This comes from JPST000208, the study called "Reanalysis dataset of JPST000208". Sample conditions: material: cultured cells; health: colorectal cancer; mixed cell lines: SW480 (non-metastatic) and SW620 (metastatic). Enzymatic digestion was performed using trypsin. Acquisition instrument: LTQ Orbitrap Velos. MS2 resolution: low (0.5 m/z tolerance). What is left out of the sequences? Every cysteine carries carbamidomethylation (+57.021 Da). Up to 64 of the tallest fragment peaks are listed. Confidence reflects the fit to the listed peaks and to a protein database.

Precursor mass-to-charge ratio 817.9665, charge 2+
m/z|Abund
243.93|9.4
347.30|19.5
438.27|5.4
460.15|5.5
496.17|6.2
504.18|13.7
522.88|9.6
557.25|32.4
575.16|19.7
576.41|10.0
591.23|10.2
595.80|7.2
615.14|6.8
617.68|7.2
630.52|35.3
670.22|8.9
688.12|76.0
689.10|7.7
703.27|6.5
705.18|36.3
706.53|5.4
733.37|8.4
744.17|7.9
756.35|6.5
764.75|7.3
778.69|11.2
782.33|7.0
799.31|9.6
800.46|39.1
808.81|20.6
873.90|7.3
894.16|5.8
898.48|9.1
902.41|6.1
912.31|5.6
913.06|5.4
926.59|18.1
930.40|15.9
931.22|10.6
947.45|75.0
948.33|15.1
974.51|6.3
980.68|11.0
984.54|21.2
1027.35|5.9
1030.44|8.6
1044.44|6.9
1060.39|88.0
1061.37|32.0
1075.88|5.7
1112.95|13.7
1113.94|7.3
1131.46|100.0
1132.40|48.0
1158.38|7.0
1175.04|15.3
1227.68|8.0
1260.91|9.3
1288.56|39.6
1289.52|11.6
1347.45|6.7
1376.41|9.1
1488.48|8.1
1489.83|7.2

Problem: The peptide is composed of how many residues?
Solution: The peptide has 14 residues.

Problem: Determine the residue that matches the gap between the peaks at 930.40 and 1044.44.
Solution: The distance between the peaks is 114.04, which fits the residue mass of asparagine (N), 114.04.

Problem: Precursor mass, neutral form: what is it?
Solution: Neutral mass = 2 × (m/z − 1.00728) = 1633.918 Da.

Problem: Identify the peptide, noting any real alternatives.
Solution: FLDKALELNMLSLK
Reliability: 0.99

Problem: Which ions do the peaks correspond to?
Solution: 347.30 -> y(3), 460.15 -> y(4), 504.18 -> b(4), 522.88 -> b(9)^2+, 557.25 -> b(5)-18, 575.16 -> b(5), 591.23 -> y(5), 630.52 -> y(11)^2+, 670.22 -> b(6)-18, 705.18 -> y(6), 799.31 -> b(7)-18, 808.81 -> parent-18^2+, 902.41 -> a(8), 912.31 -> b(8)-18, 930.40 -> b(8), 931.22 -> b(8) isotope, 947.45 -> y(8), 948.33 -> y(8) isotope, 1027.35 -> b(9)-17, 1044.44 -> b(9), 1060.39 -> y(9), 1061.37 -> y(9) isotope, 1131.46 -> y(10), 1132.40 -> y(10) isotope, 1158.38 -> b(10)-17, 1288.56 -> b(11), 1289.52 -> b(11) isotope, 1488.48 -> b(13)

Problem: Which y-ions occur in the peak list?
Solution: y3, y4, y5, y6, y8, y9, y10 and y11.

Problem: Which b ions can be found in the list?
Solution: b4, b5, b8, b9, b11 and b13.

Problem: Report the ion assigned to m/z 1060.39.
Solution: The ion y(9) accounts for m/z 1060.39: the last 9 residues (LELNMLSLK), charge 1+.

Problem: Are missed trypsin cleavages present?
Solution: Uncut after K4; total 1.